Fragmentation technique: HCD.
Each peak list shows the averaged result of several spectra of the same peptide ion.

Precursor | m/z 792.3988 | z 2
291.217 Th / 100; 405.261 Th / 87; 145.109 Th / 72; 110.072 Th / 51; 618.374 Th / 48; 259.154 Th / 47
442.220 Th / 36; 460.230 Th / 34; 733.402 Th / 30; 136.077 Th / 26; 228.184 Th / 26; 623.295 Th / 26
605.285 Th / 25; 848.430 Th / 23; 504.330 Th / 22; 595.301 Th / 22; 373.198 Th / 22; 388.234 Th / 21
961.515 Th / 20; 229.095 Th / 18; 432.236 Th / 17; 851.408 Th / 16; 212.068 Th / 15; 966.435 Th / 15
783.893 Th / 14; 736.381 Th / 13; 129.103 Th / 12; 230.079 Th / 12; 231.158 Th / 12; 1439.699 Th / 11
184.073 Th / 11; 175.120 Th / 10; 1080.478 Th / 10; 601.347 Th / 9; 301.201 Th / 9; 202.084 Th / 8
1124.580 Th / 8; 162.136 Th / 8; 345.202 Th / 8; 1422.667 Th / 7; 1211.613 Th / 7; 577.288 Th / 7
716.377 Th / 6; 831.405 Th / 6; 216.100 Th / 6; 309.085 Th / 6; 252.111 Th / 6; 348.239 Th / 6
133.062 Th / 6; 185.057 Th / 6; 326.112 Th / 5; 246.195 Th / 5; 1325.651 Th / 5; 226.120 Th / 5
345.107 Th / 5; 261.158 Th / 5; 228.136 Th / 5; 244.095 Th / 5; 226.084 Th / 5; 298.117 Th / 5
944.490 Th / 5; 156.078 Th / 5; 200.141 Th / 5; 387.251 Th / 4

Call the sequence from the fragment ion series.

The precursor at m/z 792.3988 with charge 2+ has a neutral mass of 1582.783 Da.

Starting from water plus a proton (19.018), the y series reads from the C-terminus:
y1 291.217: +272.199 = K(+144.10)
y2 405.261: +114.044 = N
y3 504.330: +99.069 = V
y4 618.374: +114.044 = N
y5 733.402: +115.028 = D
y6 848.430: +115.028 = D
y7 961.515: +113.085 = L/I
y8 1124.580: +163.065 = Y
y9 1211.613: +87.033 = S
y10 1325.651: +114.038 = N
Gap from the last y ion to MH+: 258.14 = N with the terminal +144.10

The b series is read from the N-terminus and starts from a proton (1.007):
b1 259.154: +258.147 = N with the terminal +144.10
b2 373.198: +114.044 = N
b3 460.230: +87.032 = S
b4 623.295: +163.065 = Y
b5 736.381: +113.086 = L/I
b6 851.408: +115.027 = D
b7 966.435: +115.027 = D
b8 1080.478: +114.043 = N
From the last b ion to the whole peptide (MH+, less water): 485.30 = a stretch of undetermined residues

Matched peptide: [iTRAQ4plex]-NNSYLDDNVNK[iTRAQ4plex]. Calculated mass: 1582.783 Da. Telling L from I takes more than these masses.

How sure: high, 99%
Peak assignments: 291.217 y1 | 405.261 y2 | 145.109 cleaved tag | 618.374 y4 | 259.154 b1 | 442.220 b3-H2O | 460.230 b3 | 733.402 y5 | 136.077 imm(Y) | 623.295 b4 | 605.285 b4-H2O | 848.430 y6 | 504.330 y3 | 595.301 a4 | 373.198 b2 | 388.234 y2-NH3 | 961.515 y7 | 432.236 a3 | 851.408 b6 | 966.435 b7 | 783.893 parent-NH3++ | 736.381 b5 | 230.079 internal DN | 231.158 a1 | 184.073 internal NS-H2O | 1080.478 b8 | 601.347 y4-NH3 | 202.084 internal NS | 1124.580 y8 | 345.202 a2 | 1211.613 y9 | 716.377 y5-NH3 | 831.405 y6-NH3 | 1325.651 y10 | 345.107 internal DDN | 944.490 y7-NH3 | 387.251 y2-H2O